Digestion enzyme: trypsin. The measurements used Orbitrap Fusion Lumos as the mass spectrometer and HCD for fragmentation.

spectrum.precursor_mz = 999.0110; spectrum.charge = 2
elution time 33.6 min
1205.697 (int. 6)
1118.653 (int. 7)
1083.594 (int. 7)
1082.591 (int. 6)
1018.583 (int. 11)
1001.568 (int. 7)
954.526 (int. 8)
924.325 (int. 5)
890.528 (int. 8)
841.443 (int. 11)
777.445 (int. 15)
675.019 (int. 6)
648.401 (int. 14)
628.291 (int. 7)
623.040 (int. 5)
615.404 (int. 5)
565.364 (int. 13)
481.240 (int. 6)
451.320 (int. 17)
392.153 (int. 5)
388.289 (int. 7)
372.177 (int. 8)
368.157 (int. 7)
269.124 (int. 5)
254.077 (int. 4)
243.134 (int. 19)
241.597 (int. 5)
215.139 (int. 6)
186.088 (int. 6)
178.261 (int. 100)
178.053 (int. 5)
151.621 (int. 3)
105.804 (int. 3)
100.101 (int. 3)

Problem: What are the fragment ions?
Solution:
mz,ion
243.134,b2
451.320,y1
777.445,y4-CH4SO
648.401,y3-CH4SO
565.364,y2
1018.583,y6-CH4SO
841.443,y4
954.526,y5
372.177,b3
890.528,y5-CH4SO
1083.594,y6 M+1
628.291,b7
186.088,internal-AGG
215.139,a2
1082.591,y6

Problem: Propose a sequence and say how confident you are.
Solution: LEEAGGATSVQIEM(+15.99)NK(+304.21)
P(correct): 99%

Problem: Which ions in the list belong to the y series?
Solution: y1, y2, y4, y5 and y6.

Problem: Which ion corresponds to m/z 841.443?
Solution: At m/z 841.443: y4, corresponding to the last 4 residues (EMNK), charge 1+.